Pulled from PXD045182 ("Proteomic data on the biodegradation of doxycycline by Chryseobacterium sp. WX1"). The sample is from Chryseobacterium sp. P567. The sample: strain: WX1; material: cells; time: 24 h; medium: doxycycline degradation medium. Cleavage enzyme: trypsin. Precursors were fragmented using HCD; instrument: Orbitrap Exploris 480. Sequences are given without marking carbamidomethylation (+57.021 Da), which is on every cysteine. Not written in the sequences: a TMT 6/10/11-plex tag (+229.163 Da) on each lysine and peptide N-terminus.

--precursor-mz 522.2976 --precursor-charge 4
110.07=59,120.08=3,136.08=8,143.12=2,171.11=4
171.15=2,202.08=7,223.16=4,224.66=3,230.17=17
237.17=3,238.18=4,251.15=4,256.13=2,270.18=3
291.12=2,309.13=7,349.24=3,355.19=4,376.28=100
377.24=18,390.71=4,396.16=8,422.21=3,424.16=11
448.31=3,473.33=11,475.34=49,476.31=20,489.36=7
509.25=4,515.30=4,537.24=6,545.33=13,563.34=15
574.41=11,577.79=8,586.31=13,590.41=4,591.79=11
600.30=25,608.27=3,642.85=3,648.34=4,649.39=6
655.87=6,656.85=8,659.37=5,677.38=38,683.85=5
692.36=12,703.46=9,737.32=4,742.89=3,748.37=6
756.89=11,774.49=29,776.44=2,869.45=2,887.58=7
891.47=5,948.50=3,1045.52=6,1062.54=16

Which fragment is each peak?
m/z 110.07: imm. H
m/z 120.08: imm. F
m/z 223.16: HI-CO internal
m/z 230.17: cleaved tag
m/z 238.18: y2++
m/z 251.15: HI internal
m/z 309.13: GNH internal
m/z 349.24: a1
m/z 376.28: y1
m/z 377.24: b1
m/z 422.21: GNHI internal
m/z 424.16: DGNH internal
m/z 448.31: a2
m/z 475.34: y2
m/z 476.31: b2
m/z 545.33: b3-H2O
m/z 563.34: b3
m/z 574.41: y3
m/z 591.79: b9-NH3++
m/z 600.30: b9++
m/z 648.34: b10-NH3++
m/z 649.39: a4
m/z 655.87: y10++
m/z 656.85: b10++
m/z 659.37: b4-H2O
m/z 677.38: b4
m/z 683.85: b11-NH3++
m/z 692.36: b11++
m/z 703.46: y4
m/z 748.37: b12-NH3++
m/z 756.89: b12++
m/z 774.49: y5
m/z 887.58: y6
m/z 891.47: b6
m/z 948.50: b7
m/z 1045.52: b8-NH3
m/z 1062.54: b8

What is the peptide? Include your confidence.
FVSNVDGNHIAEVVK
Match probability: 0.99

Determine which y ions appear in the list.
y1, y2, y3, y4, y5, y6 and y10.

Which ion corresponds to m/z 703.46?
You are looking at y4 at m/z 703.46, which corresponds to the last 4 residues (EVVK), charge 1+.